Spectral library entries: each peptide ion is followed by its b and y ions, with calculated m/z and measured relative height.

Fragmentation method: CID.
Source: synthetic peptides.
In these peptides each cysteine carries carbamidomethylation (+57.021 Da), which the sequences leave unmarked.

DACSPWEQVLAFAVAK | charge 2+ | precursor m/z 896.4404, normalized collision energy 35
317.218	7	y3
347.102	12	b3
388.255	22	y4
434.134	10	b4
473.790	1	y9^2
531.187	2	b5
535.324	25	y5
538.311	1	y10^2
606.361	32	y6
631.351	1	y11^2
679.877	50	y12^2
717.266	5	b6
719.445	29	y7
723.393	29	y13^2
803.408	53	y14^2
818.513	18	y8
838.927	4	y15^2
846.309	11	b7
946.572	29	y9
974.367	6	b8
1073.436	15	b9
1075.615	19	y10
1186.520	19	b10
1257.557	18	b11
1261.694	9	y11
1358.747	100	y12
1404.625	21	b12
1445.779	31	y13
1475.662	12	b13
1574.731	12	b14
1605.809	1	y14
1645.768	3	b15

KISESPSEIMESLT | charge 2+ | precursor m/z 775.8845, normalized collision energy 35
233.150	1	y2
242.186	1	b2
320.182	2	y3
329.218	1	b3
365.193	1	b7^2
449.224	4	y4
458.261	10	b4
486.256	1	b9^2
545.293	13	b5
551.776	2	b10^2
580.265	13	y5
616.297	6	b11^2
642.346	15	b6
659.813	33	b12^2
693.349	24	y6
716.355	100	b13^2
822.391	2	y7
858.420	13	b8
909.423	4	y8
971.504	24	b9
1006.476	12	y9
1093.508	12	y10
1102.545	16	b10
1222.551	1	y11
1231.588	13	b11
1309.583	3	y12
1318.620	9	b12
1422.667	1	y13
1431.704	1	b13

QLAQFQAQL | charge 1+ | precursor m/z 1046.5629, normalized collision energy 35
313.187	4	b3
331.198	2	y3
441.246	11	b4
459.256	10	y4
588.314	29	b5
606.325	24	y5
716.373	43	b6
734.383	23	y6
787.410	64	b7
805.420	28	y7
915.468	100	b8
918.504	2	y8

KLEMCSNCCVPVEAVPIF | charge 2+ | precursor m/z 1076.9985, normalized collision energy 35
371.229	1	b3
376.223	45	y3
475.292	4	y4
502.269	2	b4
546.329	1	y5
592.222	1	b9^2
641.756	1	b10^2
662.300	2	b5
675.371	2	y6
690.282	1	b11^2
739.817	1	b12^2
749.332	2	b6
774.440	1	y7
863.375	3	b7
871.492	26	y8
970.561	2	y9
1023.406	3	b8
1130.591	1	y10
1183.436	3	b9
1282.505	65	b10
1290.622	1	y11
1379.557	1	b11
1404.665	1	y12
1478.626	8	b12
1491.697	1	y13
1607.668	4	b13
1651.728	1	y14
1678.706	6	b14
1777.774	100	b15
1782.768	1	y15
1874.827	1	b16
1911.811	1	y16

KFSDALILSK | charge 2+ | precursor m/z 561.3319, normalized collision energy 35
234.145	14	y2
275.137	1	b5^2
276.171	7	b2
287.202	1	y5^2
322.721	1	y6^2
347.229	16	y3
363.203	5	b3
380.234	1	y7^2
388.221	1	b7^2
444.763	1	b8^2
460.313	10	y4
478.230	17	b4
497.284	2	y9^2
549.267	1	b5
573.397	5	y5
644.434	28	y6
662.351	7	b6
759.461	15	y7
775.435	19	b7
846.493	70	y8
888.519	19	b8
975.551	14	b9
993.562	100	y9

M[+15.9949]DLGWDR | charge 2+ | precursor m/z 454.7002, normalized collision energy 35
175.119	8	y1
263.070	44	b2
267.127	1	y4^2
290.146	25	y2
323.669	1	y5^2
376.154	54	b3
381.182	1	y6^2
433.175	9	b4
476.225	17	y3
533.247	100	y4
619.254	8	b5
646.331	45	y5
734.281	4	b6
761.358	10	y6

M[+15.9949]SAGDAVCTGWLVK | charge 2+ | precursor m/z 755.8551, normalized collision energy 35
235.075	8	b2
246.181	5	y2
306.112	9	b3
359.265	16	y3
363.133	7	b4
432.226	4	y7^2
478.160	19	b5
517.279	7	y9^2
545.345	18	y4
549.197	9	b6
602.366	16	y5
603.303	11	y11^2
638.821	16	y12^2
648.266	42	b7
682.337	25	y13^2
703.414	36	y6
808.296	8	b8
863.444	100	y7
909.344	22	b9
962.513	47	y8
966.366	5	b10
1033.550	28	y9
1148.577	15	y10
1152.445	8	b11
1205.598	37	y11
1265.529	17	b12
1276.635	18	y12
1363.667	14	y13
1364.597	26	b13

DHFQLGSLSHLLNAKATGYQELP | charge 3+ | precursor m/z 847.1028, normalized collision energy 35
253.093	1	b2
321.156	1	b5^2
349.666	1	b6^2
358.197	1	y3
393.182	1	b7^2
400.162	1	b3
486.256	1	y4
493.241	1	b9^2
528.220	2	b4
539.282	1	y10^2
561.770	4	b10^2
596.304	1	y11^2
618.312	7	b11^2
641.304	4	b5
649.319	2	y5
652.846	2	y12^2
674.854	8	b12^2
698.326	2	b6
706.341	2	y6
709.388	2	y13^2
731.875	20	b13^2
767.394	26	b14^2
777.917	4	y14^2
785.358	6	b7
807.388	4	y7
831.442	4	b15^2
866.960	3	b16^2
878.425	2	y8
898.442	1	b8
917.484	10	b17^2
921.491	1	y17^2
950.002	2	y18^2
985.474	2	b9
1006.520	3	y9
1006.544	3	y19^2
1027.526	9	b19^2
1070.573	1	y20^2
1077.557	4	y10
1091.556	10	b20^2
1122.533	3	b10
1144.108	3	y21^2
1156.077	62	b21^2
1191.600	2	y11
1212.619	100	b22^2
1212.637	100	y22^2
1235.617	1	b11
1304.684	1	y12
1348.701	1	b12
1417.769	1	y13
1462.744	1	b13
1533.781	1	b14

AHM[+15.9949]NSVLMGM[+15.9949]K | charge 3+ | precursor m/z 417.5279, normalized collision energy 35
147.113	2	y1
176.088	1	y3^2
209.103	1	b2
241.609	5	y4^2
279.110	13	b5^2
294.148	1	y2
298.151	42	y5^2
328.645	64	b6^2
347.685	3	y6^2
351.170	23	y3
356.139	1	b3
385.187	43	b7^2
391.201	3	y7^2
448.222	1	y8^2
450.707	26	b8^2
470.182	2	b4
479.218	2	b9^2
482.210	41	y4
552.735	3	b10^2
557.214	9	b5
590.270	7	y10^2
595.294	100	y5
656.282	19	b6
694.363	3	y6
769.366	5	b7
781.395	1	y7
895.438	1	y8

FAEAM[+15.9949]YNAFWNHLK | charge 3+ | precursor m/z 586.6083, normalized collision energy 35
199.132	1	y3^2
219.113	8	b2
256.153	1	y4^2
260.197	1	y2
348.155	5	b3
349.193	1	y5^2
397.256	2	y3
419.193	2	b4
422.727	5	y6^2
458.245	7	y7^2
511.299	5	y4
515.267	5	y8^2
566.228	6	b5
596.799	2	y9^2
670.316	8	y10^2
697.378	5	y5
705.835	24	y11^2
729.291	3	b6
749.814	3	b12^2
770.356	100	y12^2
805.875	13	y13^2
806.356	12	b13^2
843.334	1	b7
844.446	3	y6
914.371	2	b8
915.484	2	y7
1029.526	1	y8
1061.440	1	b9
1192.590	1	y9
1498.621	1	b12